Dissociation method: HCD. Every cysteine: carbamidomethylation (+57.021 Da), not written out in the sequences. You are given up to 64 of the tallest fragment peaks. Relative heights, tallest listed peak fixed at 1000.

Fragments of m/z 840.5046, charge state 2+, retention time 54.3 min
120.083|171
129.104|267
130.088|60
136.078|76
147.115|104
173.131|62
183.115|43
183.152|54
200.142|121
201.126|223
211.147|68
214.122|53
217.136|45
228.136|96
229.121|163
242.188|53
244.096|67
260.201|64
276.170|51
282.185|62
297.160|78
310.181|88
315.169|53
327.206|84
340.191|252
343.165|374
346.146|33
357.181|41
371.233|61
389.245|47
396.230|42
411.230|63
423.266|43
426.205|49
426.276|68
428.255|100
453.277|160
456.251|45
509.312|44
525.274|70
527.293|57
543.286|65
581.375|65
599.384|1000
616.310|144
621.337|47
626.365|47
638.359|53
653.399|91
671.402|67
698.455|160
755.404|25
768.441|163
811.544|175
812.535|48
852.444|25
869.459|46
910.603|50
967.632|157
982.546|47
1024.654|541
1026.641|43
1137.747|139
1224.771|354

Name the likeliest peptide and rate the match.
* VENISIGGVLVPLELK, 0.99

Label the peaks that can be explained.
  129.104 y1-H2O
  130.088 y1-NH3
  147.115 y1
  183.152 internal PL-CO
  200.142 internal NI-CO
  201.126 a2
  211.147 internal PL
  214.122 internal GGV
  228.136 internal NI
  229.121 b2
  242.188 y2-H2O
  244.096 internal EN
  260.201 y2
  315.169 a3
  327.206 internal IGGV
  340.191 internal PLE
  343.165 b3
  357.181 internal ENI
  371.233 y3-H2O
  389.245 y3
  428.255 a4
  453.277 internal PLEL
  456.251 b4
  525.274 b5-H2O
  543.286 b5
  581.375 y5-H2O
  599.384 y5
  638.359 b6-H2O
  698.455 y6
  811.544 y7
  910.603 y8
  967.632 y9
  1024.654 y10
  1137.747 y11
  1224.771 y12

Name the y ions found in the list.
y1, y2, y3, y5, y6, y7, y8, y9, y10, y11 and y12.

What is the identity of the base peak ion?
m/z 599.384 = y5; the last 5 residues (PLELK), charge 1+.